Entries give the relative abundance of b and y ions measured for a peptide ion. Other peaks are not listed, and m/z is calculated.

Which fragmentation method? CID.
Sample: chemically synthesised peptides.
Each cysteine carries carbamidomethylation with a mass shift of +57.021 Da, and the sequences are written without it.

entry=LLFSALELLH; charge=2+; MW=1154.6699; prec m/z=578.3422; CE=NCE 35
m/z (Th)	norm. int. %	assignment
227.175	23	b2
269.161	3	y2
312.689	1	y5(2+)
348.208	1	y6(2+)
374.244	8	b3
382.245	10	y3
461.276	6	b4
465.258	27	y8(2+)
511.287	21	y4
521.800	2	y9(2+)
532.313	16	b5
624.372	38	y5
645.397	12	b6
695.409	18	y6
774.440	7	b7
782.441	34	y7
887.524	4	b8
929.509	100	y8
1000.608	5	b9
1042.593	2	y9

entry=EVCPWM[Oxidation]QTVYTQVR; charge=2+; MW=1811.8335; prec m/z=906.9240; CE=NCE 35
m/z (Th)	norm. int. %	assignment
274.187	2	y2
389.149	5	b3
402.246	8	y3
433.740	1	y7(2+)
486.202	1	b4
503.294	26	y4
571.287	1	y9(2+)
664.327	2	y10(2+)
666.357	57	y5
672.281	1	b5
712.853	84	y11(2+)
765.425	11	y6
792.869	100	y12(2+)
819.316	3	b6
842.403	1	y13(2+)
866.473	19	y7
947.375	2	b7
994.532	14	y8
1048.423	2	b8
1141.567	10	y9
1147.491	8	b9
1310.554	4	b10
1327.646	1	y10
1411.602	2	b11
1424.699	28	y11
1539.661	1	b12
1584.730	1	y12
1638.729	2	b13

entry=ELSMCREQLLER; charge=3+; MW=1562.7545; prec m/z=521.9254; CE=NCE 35
m/z (Th)	norm. int. %	assignment
175.119	2	y1
209.126	1	y3(2+)
243.134	3	b2
265.668	3	y4(2+)
304.162	9	y2
329.698	3	y5(2+)
330.166	3	b3
389.173	1	b6(2+)
394.219	1	y6(2+)
417.246	33	y3
461.206	1	b4
472.270	29	y7(2+)
517.723	1	b8(2+)
530.330	24	y4
552.285	100	y8(2+)
574.265	5	b9(2+)
617.805	12	y9(2+)
630.807	1	b10(2+)
658.388	7	y5
661.321	43	y10(2+)
695.329	1	b11(2+)
717.863	1	y11(2+)
777.338	1	b6
787.431	3	y6
906.381	1	b7
943.532	1	y7

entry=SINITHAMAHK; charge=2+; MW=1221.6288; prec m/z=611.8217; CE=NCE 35
m/z (Th)	norm. int. %	assignment
201.123	7	b2
279.147	1	y5(2+)
284.172	7	y2
315.166	31	b3
347.676	1	y6(2+)
355.209	10	y3
369.201	1	b7(2+)
398.200	6	y7(2+)
428.250	10	b4
434.721	1	b8(2+)
454.742	4	y8(2+)
470.239	1	b9(2+)
486.249	15	y4
511.764	85	y9(2+)
529.298	14	b5
538.769	39	b10(2+)
557.286	27	y5
568.306	6	y10(2+)
666.357	11	b6
694.345	50	y6
737.394	16	b7
795.393	100	y7
868.435	20	b8
908.477	23	y8
939.472	30	b9
1022.520	29	y9
1076.531	23	b10

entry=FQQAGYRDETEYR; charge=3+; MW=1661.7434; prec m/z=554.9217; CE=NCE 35
m/z (Th)	norm. int. %	assignment
175.119	1	y1
234.116	1	y3(2+)
276.134	14	b2
284.640	1	y4(2+)
338.182	6	y2
349.161	1	y5(2+)
404.193	4	b3
406.675	1	y6(2+)
426.212	2	b7(2+)
467.225	1	y3
475.230	3	b4
483.725	1	b8(2+)
484.725	3	y7(2+)
532.251	6	b5
566.257	2	y8(2+)
568.273	2	y4
594.768	15	y9(2+)
598.770	1	b10(2+)
630.286	22	y10(2+)
663.291	3	b11(2+)
694.315	100	y11(2+)
695.315	11	b6
697.315	2	y5
744.823	1	b12(2+)
758.345	4	y12(2+)
812.342	1	y6
851.416	1	b7
966.443	1	b8
968.443	1	y7
1095.485	1	b9
1196.533	1	b10

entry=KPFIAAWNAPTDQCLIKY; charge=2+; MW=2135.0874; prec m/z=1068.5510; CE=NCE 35
m/z (Th)	norm. int. %	assignment
310.176	8	y2
373.223	4	b3
423.260	6	y3
486.307	12	b4
500.274	11	b9(2+)
536.344	6	y4
557.345	14	b5
569.284	2	y9(2+)
599.324	2	b11(2+)
628.382	31	b6
696.375	12	y5
720.867	5	b13(2+)
754.864	2	y12(2+)
790.382	4	y13(2+)
800.882	11	b14(2+)
814.461	41	b7
824.433	48	y6
857.424	14	b15(2+)
882.443	6	y15(2+)
913.967	28	b16(2+)
928.504	37	b8
939.460	14	y7
978.014	23	b17(2+)
999.541	96	b9
1004.503	41	y17(2+)
1040.508	24	y8
1096.594	2	b10
1137.561	100	y9
1197.641	6	b11
1208.598	48	y10
1312.668	73	b12
1322.641	58	y11
1440.727	15	b13
1508.720	44	y12
1579.757	33	y13
1600.758	9	b14
1650.794	22	y14
1713.842	24	b15
1763.879	13	y15
1826.926	44	b16
1910.947	8	y16
1955.021	1	b17

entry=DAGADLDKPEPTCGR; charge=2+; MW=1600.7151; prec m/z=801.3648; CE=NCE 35
m/z (Th)	norm. int. %	assignment
232.140	1	y2
244.093	3	b3
315.130	3	b4
392.171	1	y3
393.685	1	b8(2+)
430.157	5	b5
442.211	1	b9(2+)
472.735	12	y8(2+)
493.219	1	y4
530.248	3	y9(2+)
543.241	10	b6
555.259	1	b11(2+)
586.790	16	y10(2+)
590.271	40	y5
644.304	6	y11(2+)
658.268	16	b7
679.822	2	y12(2+)
685.798	1	b13(2+)
708.333	14	y13(2+)
714.309	1	b14(2+)
719.314	4	y6
743.851	67	y14(2+)
786.363	4	b8
816.367	100	y7
883.416	1	b9
944.462	45	y8
1012.458	13	b10
1059.489	18	y9
1109.511	1	b11
1172.573	9	y10
1210.559	1	b12
1287.600	4	y11
1358.637	1	y12
1370.589	1	b13
1415.658	1	y13
1427.611	1	b14
1486.695	1	y14

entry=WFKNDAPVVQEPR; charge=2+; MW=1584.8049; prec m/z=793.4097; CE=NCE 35
m/z (Th)	norm. int. %	assignment
272.172	19	y2
334.155	6	b2
364.208	1	y6(2+)
401.214	5	y3
430.208	1	b7(2+)
448.253	1	y8(2+)
462.250	4	b3
529.273	16	y4
529.277	16	b9(2+)
576.293	11	b4
593.306	1	b10(2+)
626.836	80	y11(2+)
628.341	18	y5
691.320	30	b5
700.370	24	y12(2+)
727.410	5	y6
762.357	35	b6
824.462	100	y7
859.410	1	b7
895.500	65	y8
958.478	7	b8
1010.527	28	y9
1057.547	10	b9
1124.569	70	y10
1185.605	6	b10
1252.664	12	y11
1314.648	19	b11
1399.733	1	y12
1411.700	1	b12

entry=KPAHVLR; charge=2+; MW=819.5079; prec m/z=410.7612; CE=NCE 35
m/z (Th)	norm. int. %	assignment
175.119	13	y1
226.155	16	b2
262.669	14	y4(2+)
267.163	1	b5(2+)
288.203	6	y2
297.192	8	b3
298.187	17	y5(2+)
323.705	4	b6(2+)
346.714	100	y6(2+)
387.271	18	y3
434.251	1	b4
524.330	34	y4
533.319	3	b5
595.367	43	y5
646.404	10	b6
692.420	93	y6

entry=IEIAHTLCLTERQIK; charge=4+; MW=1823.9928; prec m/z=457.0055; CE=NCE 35
m/z (Th)	norm. int. %	assignment
147.113	1	y1
182.124	1	y4(3+)
194.631	1	y3(2+)
225.138	1	y5(3+)
243.134	26	b2
260.197	1	y2
272.682	3	y4(2+)
282.661	3	b5(2+)
296.515	1	y7(3+)
333.184	1	b6(2+)
349.859	1	y8(3+)
356.218	2	b3
387.553	1	y9(3+)
387.727	1	y6(2+)
388.255	1	y3
389.727	1	b7(2+)
421.236	3	y10(3+)
427.255	1	b4
444.269	2	y7(2+)
466.922	23	y11(3+)
469.742	1	b8(2+)
522.608	100	b13(3+)
524.284	6	y8(2+)
526.284	1	b9(2+)
544.357	1	y4
564.314	2	b5
580.826	4	y9(2+)
631.350	16	y10(2+)
641.329	1	b11(2+)
665.362	1	b6
673.399	1	y5
699.880	7	y11(2+)
719.380	1	b12(2+)
735.398	6	y12(2+)
774.447	1	y6
778.446	1	b7
783.409	3	b13(2+)
791.940	1	y13(2+)
856.462	1	y14(2+)
887.531	1	y7
938.476	1	b8
1047.562	1	y8
1152.608	1	b10